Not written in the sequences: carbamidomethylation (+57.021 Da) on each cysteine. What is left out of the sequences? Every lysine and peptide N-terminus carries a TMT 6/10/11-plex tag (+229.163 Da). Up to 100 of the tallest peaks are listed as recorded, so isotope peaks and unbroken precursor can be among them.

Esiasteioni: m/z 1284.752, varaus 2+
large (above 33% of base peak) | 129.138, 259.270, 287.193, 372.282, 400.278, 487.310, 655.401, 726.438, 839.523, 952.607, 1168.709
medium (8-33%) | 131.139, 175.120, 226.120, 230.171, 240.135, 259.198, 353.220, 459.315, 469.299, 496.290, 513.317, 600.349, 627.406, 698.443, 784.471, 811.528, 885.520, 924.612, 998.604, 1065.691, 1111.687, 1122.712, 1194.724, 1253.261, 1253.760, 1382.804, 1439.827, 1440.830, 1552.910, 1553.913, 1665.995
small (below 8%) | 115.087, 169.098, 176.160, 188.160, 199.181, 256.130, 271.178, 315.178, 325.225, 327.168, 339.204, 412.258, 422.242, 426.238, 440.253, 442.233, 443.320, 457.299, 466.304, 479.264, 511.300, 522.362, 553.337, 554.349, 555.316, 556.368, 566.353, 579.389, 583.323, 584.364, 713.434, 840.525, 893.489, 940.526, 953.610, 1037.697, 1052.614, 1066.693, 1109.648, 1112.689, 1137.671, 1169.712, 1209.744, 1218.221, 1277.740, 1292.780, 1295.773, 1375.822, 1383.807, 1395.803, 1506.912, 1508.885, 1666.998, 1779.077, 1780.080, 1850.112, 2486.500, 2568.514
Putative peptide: GISPAALIIGSTM[Oxidation]LITALSPQIR
Confidence: 99%
Close rivals: none in contention
Modified residues: oxidation on M13
Formula: C112[13C]4H203N28[15N]O33S
Calculated monoisotopic mass: 2567.4923 Da
Explained intensity: 81%
Bond coverage: 19 of 22
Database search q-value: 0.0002
Protein's organism: Bacillus subtilis
Neutral mass: 2567.489 Da
Residues the ladder does not order: T12-M13, P20-I22
Annotated peaks:
839.523 b7
726.438 b6
487.310 b3
952.607 b8
372.282 a2
400.278 b2
655.401 b5
287.193 b1
129.138 tag reporter
1439.827 b13-H2O
698.443 a6
627.406 a5
131.139 tag reporter
1065.691 b9
230.171 intact tag
513.317 y4
1552.910 b14-H2O
459.315 a3
784.471 y7
811.528 a7
496.290 y4-NH3
885.520 y8
175.120 y1
1122.712 b10
353.220 int. PAAL
240.135 int. PAA
600.349 y5
226.120 int. PQ
1665.995 b15-H2O
924.612 a8
259.198 a1
1111.687 y10
1440.830 b13-H2O M+1
998.604 y9
1553.913 b14-H2O M+1
1194.724 y11-CH4SO
469.299 b3-H2O
1382.804 y13-CH4SO
466.304 int. PAALI
713.434 y6
1295.773 y12-CH4SO
327.168 int. SPAA
1666.998 b15-H2O M+1
583.323 y5-NH3
339.204 int. PQI
1850.112 y18-CH4SO
1779.077 y17-CH4SO
1037.697 a9
169.098 int. PA
1780.080 y17-CH4SO M+1
1209.744 b11
1292.780 b12-H2O
953.610 b8 M+1
840.525 b7 M+1
256.130 int. SPA
584.364 b4
1066.693 b9 M+1
271.178 y2-NH3
566.353 b4-H2O
1112.689 y10 M+1
426.238 int. LSPQ
556.368 a4
2568.514 prec
579.389 int. PAALII
1383.807 y13-CH4SO M+1
1506.912 b14-CH4SO

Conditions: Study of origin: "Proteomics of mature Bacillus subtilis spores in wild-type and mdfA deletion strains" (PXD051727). Taxon: Bacillus subtilis PY79. The sample: strain: PY79; material: mature spores; extract: high pH reversed-phase peptide fraction; fraction: 8. Protein digestion was performed with trypsin. Spectra were acquired on Orbitrap Fusion.